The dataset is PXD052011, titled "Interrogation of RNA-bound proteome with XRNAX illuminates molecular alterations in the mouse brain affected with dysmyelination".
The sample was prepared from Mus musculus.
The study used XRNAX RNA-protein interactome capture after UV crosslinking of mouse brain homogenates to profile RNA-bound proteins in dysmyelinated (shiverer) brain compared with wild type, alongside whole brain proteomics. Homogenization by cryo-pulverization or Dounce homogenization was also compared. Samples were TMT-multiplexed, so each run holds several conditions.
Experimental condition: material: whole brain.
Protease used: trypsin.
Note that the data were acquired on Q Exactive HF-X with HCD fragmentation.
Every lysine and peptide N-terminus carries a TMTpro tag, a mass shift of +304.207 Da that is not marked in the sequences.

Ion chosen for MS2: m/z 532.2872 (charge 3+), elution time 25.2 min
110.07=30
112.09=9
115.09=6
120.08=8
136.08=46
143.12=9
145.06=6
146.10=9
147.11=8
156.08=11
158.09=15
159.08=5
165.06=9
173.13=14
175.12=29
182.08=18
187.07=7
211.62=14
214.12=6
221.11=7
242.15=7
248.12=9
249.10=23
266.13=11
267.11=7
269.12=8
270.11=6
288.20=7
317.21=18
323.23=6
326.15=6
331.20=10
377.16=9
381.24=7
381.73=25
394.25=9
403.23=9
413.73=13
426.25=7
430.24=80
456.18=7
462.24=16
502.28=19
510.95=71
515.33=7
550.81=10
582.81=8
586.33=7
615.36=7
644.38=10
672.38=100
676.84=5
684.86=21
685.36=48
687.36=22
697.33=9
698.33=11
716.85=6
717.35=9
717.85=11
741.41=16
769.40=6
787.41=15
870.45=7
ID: RAEM[Oxidation]N[Deamidated]GLAAQGR
Est. probability: 0.99
Runners-up: none in contention
Elemental formula: C58[13C]7H112N20[15N]2O22S
Bonds covered: 7 of 11
Protein match: Fructose-bisphosphate aldolase C (Aldoc, P05063)
Residues: 331-342
Taxon: Mus musculus
Precursor neutral mass: 1593.840 Da
Residues whose order the peaks leave open: R1-E3, A9-G11
Identified fragments:
y7	672.38
precursor-CH4SO+++	510.95
y1	175.12
y5	502.28
b5++	462.24
y1-NH3	158.09
y8	787.41
b3++	331.20
b3-NH3	644.38
imm R-NH3	112.09
b8++	582.81
y9-CH4SO	870.45
b2-NH3	515.33
GLA internal	242.15
y6	615.36